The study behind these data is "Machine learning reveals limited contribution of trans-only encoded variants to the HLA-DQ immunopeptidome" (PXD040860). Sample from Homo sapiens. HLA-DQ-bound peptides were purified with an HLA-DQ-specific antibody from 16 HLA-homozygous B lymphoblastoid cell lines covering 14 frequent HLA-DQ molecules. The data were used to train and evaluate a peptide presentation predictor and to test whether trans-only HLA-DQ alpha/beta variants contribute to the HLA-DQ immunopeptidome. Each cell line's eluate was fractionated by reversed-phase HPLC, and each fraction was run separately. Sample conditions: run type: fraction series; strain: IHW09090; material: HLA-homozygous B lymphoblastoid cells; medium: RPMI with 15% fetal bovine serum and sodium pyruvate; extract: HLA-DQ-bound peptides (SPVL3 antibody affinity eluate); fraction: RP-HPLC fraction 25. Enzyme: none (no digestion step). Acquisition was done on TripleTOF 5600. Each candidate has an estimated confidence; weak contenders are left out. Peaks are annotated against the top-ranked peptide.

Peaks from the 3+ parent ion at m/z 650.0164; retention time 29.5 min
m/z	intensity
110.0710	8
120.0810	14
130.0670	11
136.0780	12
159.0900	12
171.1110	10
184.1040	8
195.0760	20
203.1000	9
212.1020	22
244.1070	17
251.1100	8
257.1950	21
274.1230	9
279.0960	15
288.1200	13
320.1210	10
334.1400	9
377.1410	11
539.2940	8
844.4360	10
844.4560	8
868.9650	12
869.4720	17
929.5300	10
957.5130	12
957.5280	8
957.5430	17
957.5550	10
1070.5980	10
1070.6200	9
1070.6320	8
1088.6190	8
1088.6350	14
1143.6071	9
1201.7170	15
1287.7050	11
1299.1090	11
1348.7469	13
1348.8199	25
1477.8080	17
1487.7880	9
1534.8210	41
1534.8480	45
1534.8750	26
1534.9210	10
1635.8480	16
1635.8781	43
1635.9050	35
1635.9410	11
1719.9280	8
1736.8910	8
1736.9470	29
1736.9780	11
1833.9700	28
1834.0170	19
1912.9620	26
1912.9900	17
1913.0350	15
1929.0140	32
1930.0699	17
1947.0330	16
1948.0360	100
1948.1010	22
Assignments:
1088.6190	y10
1201.7170	y11 +L
1348.7469	y12 +F
1477.8080	y13 +E
1534.8480	y14 +G
1635.8781	y15 +T
1736.9470	y16 +T
868.9650	y16^2+
1833.9700	y17 +P
212.1020	b2 +NP
1070.6200	y10-18
1719.9280	y16-17
195.0760	b2-17
184.1040	a2
1948.0360	prec
288.1200	int. TGE
334.1400	int. GEF
120.0810	imm(F)
159.0900	imm(W)
869.4720	y16^2+ M+1
Putative peptide: NPTTGEFLGRTAKSWGLI
ID confidence: 90%
Next best: none found
Mods: none
Matched intensity: 41%
Bond coverage: 8 of 17
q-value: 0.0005
Protein: Sodium/potassium-transporting ATPase subunit beta-3 (ATP1B3, P54709)
Protein positions: 22-39
Taxon: Homo sapiens
Observed mass: 1947.027 Da